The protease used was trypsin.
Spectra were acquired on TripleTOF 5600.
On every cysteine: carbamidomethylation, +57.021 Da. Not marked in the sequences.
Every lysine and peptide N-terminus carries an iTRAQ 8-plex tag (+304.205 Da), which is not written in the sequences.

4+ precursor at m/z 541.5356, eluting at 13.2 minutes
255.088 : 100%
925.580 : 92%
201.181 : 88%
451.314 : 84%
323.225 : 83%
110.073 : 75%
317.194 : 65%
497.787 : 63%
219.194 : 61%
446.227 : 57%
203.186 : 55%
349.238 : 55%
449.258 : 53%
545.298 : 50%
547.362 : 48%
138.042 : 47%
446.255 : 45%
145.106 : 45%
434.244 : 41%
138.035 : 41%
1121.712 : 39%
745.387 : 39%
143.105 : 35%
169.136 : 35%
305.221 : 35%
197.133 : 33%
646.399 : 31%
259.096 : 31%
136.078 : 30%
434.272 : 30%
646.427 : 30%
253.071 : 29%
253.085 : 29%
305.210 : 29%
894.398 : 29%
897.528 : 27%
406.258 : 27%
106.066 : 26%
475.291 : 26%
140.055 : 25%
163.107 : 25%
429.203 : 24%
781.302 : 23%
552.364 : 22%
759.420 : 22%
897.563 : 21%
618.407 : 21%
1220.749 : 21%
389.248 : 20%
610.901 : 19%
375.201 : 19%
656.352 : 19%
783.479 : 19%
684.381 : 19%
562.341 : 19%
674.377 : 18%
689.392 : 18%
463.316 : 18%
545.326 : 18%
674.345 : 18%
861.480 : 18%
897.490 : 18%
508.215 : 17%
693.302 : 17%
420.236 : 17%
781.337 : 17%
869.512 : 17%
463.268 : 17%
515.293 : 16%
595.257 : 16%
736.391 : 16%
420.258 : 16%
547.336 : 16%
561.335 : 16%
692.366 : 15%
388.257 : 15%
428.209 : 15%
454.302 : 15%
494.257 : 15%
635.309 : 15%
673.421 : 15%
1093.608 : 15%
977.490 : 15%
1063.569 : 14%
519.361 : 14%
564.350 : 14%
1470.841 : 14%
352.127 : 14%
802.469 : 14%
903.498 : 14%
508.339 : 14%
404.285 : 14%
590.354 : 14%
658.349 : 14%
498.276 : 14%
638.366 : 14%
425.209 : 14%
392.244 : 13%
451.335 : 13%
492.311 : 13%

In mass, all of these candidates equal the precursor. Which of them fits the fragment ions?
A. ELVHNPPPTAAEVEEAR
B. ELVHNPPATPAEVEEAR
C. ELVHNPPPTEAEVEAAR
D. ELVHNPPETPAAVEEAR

C. Series b and y, matched ions: 7 for A, 7 for B, 11 for C and 9 for D.

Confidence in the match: 0.99
Peak labels: y3 at 317.194; y4 at 446.227; y5 at 545.298; y6 at 674.345; y7 at 745.387; b2 at 547.336; b3 at 646.399; b4 at 783.479; b4++ at 392.244; b5++ at 449.258; b6++ at 497.787; y4-NH3 at 429.203; b11-H2O++ at 736.391; a1 at 406.258; a3 at 618.407; H immonium at 110.073; cleaved tag at 305.210